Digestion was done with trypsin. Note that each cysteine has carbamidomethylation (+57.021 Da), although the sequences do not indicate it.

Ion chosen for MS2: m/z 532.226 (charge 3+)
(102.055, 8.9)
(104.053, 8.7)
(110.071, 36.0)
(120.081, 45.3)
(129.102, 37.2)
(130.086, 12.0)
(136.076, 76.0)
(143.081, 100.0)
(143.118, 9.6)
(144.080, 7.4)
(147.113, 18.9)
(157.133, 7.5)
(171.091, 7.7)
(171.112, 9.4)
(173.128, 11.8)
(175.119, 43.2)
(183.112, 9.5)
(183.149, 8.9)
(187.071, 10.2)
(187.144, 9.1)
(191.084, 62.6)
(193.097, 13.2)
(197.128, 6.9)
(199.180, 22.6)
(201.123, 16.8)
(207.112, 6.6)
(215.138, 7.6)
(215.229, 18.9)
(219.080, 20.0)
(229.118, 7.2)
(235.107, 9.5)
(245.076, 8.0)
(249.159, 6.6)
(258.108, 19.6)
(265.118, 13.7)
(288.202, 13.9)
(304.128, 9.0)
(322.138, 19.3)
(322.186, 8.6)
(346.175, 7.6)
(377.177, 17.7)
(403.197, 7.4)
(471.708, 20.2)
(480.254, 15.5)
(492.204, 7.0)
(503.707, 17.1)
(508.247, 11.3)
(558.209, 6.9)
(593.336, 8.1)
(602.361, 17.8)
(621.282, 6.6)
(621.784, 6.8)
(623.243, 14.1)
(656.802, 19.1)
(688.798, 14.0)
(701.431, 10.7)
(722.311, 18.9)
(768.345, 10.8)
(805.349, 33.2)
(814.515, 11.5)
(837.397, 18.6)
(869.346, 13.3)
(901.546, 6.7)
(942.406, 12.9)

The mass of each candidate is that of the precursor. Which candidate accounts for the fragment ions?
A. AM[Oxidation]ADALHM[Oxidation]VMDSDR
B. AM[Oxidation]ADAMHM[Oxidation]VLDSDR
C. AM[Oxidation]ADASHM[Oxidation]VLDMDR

Chosen: A (AM[Oxidation]ADALHM[Oxidation]VMDSDR). The b and y ion matches total 9 for A, 5 for B and 3 for C.

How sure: 99%
Peak labels: 104.053: imm M, 110.071: imm H, 175.119: y1+, 191.084: a2+, 219.080: b2+, 258.108: internal-ADA, 322.186: internal-ALH, 377.177: y3+, 471.708: y8-CH4SO++, 492.204: y4+, 503.707: y8++, 623.243: y5+, 656.802: y12-CH4SO++, 688.798: y12++, 722.311: y6+, 805.349: y7-CH4SO+, 869.346: y7+, 942.406: y8-CH4SO+